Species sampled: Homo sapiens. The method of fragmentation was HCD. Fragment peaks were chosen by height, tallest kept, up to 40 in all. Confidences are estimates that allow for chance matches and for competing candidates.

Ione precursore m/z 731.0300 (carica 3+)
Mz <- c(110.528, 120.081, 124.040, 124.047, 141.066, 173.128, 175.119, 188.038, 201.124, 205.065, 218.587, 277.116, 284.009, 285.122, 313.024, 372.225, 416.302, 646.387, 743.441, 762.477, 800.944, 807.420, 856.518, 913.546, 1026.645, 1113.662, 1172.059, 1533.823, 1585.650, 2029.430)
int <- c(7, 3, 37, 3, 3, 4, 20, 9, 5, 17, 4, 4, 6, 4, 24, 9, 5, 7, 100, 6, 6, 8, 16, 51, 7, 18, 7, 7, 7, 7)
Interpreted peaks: 175.119 -> y1 +R, 416.302 -> y3 +LK, 646.387 -> y5 +TE, 743.441 -> y6 +P, 372.225 -> y6 2+, 856.518 -> y7 +L, 913.546 -> y8 +G, 1026.645 -> y9 +L, 1113.662 -> y10 +S, 205.065 -> b2 +GM[+15.9949], 141.066 -> b2-CH4SO, 173.128 -> internal-LS-CO, 201.124 -> internal-LS
Assignment: GM[+15.9949]GTNDEDELSLGLPTELKR [0.90]
Molecular formula: C90H151N25O36S
Error: +9.5 ppm
Protein: Reticulophagy regulator 1 (RETREG1, Q9H6L5)
Residues: 356-375
Precursor neutral mass: 2190.068 Da
Order not fixed by the main ion series: G1-M2, G3-L10, T16-E17, L18-K19